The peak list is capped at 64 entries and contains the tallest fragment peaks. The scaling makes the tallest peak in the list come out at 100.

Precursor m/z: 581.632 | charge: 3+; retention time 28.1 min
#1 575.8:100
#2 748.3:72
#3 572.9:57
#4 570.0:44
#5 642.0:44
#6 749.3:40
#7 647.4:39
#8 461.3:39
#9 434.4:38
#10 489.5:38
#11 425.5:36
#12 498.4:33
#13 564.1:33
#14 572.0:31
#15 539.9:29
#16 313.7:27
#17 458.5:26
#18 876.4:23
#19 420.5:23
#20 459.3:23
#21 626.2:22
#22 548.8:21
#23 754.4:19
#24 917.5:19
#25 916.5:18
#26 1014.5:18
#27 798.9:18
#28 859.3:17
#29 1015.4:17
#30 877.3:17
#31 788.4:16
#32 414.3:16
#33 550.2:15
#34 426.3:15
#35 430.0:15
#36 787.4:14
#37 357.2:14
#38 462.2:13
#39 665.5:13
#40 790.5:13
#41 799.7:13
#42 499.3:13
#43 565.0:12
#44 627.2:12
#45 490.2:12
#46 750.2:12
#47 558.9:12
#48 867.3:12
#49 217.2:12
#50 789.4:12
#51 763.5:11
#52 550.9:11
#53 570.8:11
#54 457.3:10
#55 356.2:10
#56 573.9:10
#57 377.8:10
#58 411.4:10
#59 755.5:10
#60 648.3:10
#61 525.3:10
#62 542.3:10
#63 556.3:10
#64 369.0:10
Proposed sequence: RKEPDQLQTADGWAK
Estimated confidence: 0.99
Chemical formula: C75H119N23O25
Matched intensity: 49%
Cleavages seen: 9 of 14
Neutral mass: 1741.874 Da
Order not fixed by the main ion series: R1-E3, P4-D5, A10-D11, G12-W13
Annotation: 575.8 parent-H2O³⁺ | 748.3 y_7 | 642.0 b_11²⁺ | 749.3 y_7 isotope | 647.4 y_6 | 461.3 y_4 | 434.4 b_7²⁺ | 498.4 b_8²⁺ | 539.9 b_9-H2O²⁺ | 313.7 b_5²⁺ | 876.4 y_8 | 626.2 b_5 | 548.8 b_9²⁺ | 754.4 b_6 | 798.9 b_14²⁺ | 877.3 y_8 isotope | 414.3 b_3 | 462.2 y_4 isotope | 665.5 y_12²⁺ | 867.3 b_7 | 763.5 b_13²⁺ | 377.8 b_6²⁺ | 755.5 b_6 isotope | 648.3 y_6 isotope

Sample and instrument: Digest: trypsin. MS/MS fragmentation: CID. Low-resolution MS/MS; allow 0.5 m/z on fragment masses.